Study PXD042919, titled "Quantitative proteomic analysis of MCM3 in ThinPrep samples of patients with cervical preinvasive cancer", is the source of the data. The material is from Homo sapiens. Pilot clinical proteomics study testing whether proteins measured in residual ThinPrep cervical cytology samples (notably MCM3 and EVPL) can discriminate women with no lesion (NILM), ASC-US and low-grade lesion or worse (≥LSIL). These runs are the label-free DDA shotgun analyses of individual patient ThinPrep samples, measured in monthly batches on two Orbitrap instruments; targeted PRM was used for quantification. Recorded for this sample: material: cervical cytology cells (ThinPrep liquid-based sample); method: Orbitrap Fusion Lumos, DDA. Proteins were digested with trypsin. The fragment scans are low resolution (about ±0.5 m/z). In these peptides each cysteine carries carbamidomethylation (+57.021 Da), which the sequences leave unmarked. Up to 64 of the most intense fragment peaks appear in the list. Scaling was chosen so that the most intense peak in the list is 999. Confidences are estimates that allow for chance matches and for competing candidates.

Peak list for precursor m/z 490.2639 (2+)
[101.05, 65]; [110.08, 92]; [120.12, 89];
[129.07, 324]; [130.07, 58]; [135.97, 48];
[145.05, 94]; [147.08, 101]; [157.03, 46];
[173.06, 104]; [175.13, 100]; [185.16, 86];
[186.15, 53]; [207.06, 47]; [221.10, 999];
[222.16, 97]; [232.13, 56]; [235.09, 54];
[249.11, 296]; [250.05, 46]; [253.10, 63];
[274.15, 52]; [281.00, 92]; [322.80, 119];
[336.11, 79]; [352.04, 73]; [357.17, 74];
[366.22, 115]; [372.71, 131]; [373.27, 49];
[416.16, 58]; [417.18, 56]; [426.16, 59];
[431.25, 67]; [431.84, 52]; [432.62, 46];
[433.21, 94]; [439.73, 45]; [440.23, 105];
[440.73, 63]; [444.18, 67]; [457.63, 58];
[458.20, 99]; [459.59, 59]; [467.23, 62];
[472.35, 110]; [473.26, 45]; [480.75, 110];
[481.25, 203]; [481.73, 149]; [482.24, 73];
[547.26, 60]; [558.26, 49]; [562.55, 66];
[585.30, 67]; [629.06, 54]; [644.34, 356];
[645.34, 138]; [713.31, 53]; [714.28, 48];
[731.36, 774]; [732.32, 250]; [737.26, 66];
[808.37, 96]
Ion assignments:
  147.08 y1+ +K
  644.34 y6+
  322.80 y6++
  731.36 y7+ +S
  366.22 y7++
  440.23 y8++ +F
  249.11 b2+ +TF
  336.11 b3+ +S
  129.07 y1-H2O+
  713.31 y7-H2O+
  221.10 a2+
  433.21 y4+ or b4+
  481.25 precursor-H2O++
  120.12 immonium F
  645.34 y6+ isotope
  732.32 y7+ isotope
Possible peptides:
1) TFSPNTGKK - 0.99
PTMs: none
Chemical formula: C43H70N12O14
Precursor mass error: -0.2 ppm
Bonds covered: 4 of 8
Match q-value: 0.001
Species: Homo sapiens
Observed mass: 978.513 Da